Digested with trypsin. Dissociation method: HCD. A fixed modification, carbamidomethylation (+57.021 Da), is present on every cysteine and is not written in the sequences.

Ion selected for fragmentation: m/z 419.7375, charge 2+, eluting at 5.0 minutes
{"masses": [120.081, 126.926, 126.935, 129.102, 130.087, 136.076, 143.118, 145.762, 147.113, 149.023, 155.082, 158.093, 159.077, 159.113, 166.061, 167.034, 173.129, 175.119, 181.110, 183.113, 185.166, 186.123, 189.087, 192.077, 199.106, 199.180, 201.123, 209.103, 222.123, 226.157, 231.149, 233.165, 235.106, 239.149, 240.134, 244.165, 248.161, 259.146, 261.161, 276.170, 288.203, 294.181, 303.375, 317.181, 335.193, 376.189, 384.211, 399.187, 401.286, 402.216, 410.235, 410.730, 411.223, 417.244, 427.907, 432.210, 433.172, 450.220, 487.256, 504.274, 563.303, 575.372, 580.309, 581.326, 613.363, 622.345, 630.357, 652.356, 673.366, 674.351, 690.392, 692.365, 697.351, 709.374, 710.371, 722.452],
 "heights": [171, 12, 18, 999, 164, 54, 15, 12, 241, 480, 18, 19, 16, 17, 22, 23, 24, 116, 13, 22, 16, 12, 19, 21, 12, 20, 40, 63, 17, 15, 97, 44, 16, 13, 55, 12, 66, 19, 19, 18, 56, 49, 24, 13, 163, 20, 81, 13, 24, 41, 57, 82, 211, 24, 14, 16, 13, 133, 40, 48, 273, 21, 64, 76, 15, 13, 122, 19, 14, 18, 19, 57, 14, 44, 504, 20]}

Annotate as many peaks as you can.
147.11  y1
248.16  y2
335.19  y3
450.22  y4
563.30  y5
710.37  y6
276.17  b2
692.37  b6
129.10  y1-H2O
130.09  y1-NH3
317.18  y3-H2O
432.21  y4-H2O
259.15  b2-NH3
487.26  b4-NH3
674.35  b6-H2O
410.73  prec-H2O^2+
411.22  prec-NH3^2+
189.09  int(ST)
233.17  int(FI-CO)
261.16  int(FI)
376.19  int(FID)
120.08  imm. F

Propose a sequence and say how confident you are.
  KFIDSTK | confident, 99%

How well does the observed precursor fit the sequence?
The deviation from the calculated m/z of 419.7371 is +1.0 ppm.